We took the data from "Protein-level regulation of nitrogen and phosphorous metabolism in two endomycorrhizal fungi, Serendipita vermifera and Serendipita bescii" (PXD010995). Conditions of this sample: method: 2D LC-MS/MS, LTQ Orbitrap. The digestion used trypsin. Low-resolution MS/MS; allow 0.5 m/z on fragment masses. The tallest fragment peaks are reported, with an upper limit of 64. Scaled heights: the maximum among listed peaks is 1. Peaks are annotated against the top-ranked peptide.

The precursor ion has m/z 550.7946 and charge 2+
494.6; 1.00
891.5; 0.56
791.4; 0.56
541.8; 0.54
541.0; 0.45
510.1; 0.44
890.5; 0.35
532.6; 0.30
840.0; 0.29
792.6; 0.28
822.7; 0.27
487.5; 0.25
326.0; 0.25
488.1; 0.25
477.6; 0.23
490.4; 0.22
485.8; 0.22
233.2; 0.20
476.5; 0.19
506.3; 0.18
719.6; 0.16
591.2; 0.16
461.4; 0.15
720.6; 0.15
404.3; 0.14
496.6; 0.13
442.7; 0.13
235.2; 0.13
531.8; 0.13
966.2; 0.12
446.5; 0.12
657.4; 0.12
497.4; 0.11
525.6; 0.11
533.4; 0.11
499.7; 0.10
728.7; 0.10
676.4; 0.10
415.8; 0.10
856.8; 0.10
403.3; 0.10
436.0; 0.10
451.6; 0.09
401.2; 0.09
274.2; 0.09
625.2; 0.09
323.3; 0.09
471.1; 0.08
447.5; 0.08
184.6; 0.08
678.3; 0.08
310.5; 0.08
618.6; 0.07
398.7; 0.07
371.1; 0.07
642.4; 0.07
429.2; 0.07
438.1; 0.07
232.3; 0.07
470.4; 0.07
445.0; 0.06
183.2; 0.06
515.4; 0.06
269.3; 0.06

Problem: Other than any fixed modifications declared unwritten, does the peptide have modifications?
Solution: No modifications to list.

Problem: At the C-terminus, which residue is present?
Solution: Arginine, R.

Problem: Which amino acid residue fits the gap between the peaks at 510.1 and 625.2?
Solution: The two peaks differ by 115.1; this matches aspartate (D), residue mass 115.0.

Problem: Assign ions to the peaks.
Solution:
183.2,a2
232.3,y2
476.5,y4
494.6,y9 2+
510.1,b5
541.8,precursor-H2O 2+
591.2,y5
625.2,b6
791.4,y7
792.6,y7 13C
890.5,y8

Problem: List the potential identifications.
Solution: LPVAEDMLGR [high]